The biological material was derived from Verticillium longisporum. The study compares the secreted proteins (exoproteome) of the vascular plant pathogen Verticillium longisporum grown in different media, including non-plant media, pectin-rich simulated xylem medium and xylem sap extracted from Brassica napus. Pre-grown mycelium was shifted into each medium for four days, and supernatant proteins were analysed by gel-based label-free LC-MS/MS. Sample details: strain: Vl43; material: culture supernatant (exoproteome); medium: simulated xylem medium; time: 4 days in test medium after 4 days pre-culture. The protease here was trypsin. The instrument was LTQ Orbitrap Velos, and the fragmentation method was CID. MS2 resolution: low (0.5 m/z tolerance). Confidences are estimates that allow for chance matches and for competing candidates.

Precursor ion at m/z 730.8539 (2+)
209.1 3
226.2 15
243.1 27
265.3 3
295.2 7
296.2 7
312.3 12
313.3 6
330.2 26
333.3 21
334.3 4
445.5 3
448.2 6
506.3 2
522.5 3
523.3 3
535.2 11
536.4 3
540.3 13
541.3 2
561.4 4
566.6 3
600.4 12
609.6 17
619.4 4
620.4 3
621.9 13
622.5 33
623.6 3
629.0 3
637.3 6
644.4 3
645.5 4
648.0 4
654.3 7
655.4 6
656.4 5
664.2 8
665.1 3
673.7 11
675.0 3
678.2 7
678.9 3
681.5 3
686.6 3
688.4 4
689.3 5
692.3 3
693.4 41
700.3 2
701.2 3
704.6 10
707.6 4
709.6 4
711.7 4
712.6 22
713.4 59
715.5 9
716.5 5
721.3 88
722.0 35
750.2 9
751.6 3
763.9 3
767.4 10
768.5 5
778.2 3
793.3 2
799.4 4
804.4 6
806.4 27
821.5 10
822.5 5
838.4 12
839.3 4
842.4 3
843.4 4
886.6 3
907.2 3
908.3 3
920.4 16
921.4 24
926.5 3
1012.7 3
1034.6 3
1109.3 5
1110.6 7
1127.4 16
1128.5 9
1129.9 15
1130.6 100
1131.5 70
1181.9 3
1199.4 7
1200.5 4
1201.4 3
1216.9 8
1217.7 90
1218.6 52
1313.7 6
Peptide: NQSPIN(+0.98)LASSDWK
Match confidence: firm, 99%
Alternatives: none
Molecular formula: C63H97N17O23
Calculated mass: 1459.6943 Da
Precursor error: -0.7 ppm
Explained intensity: 29%
Cleavages seen: 10 of 12
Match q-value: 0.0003
Ions assigned: 226.2 is b2-17; 243.1 is b2; 312.3 is b3-18; 330.2 is b3; 333.3 is y2; 448.2 is y3; 523.3 is b5-17; 535.2 is y4; 536.4 is y4 M+1; 540.3 is b5; 541.3 is b5 M+1; 622.5 is y5; 623.6 is y5 M+1; 637.3 is b6-18; 693.4 is y6; 806.4 is y7; 821.5 is b8-18; 921.4 is y8; 926.5 is b9; 1034.6 is y9; 1110.6 is b11-18; 1218.6 is y11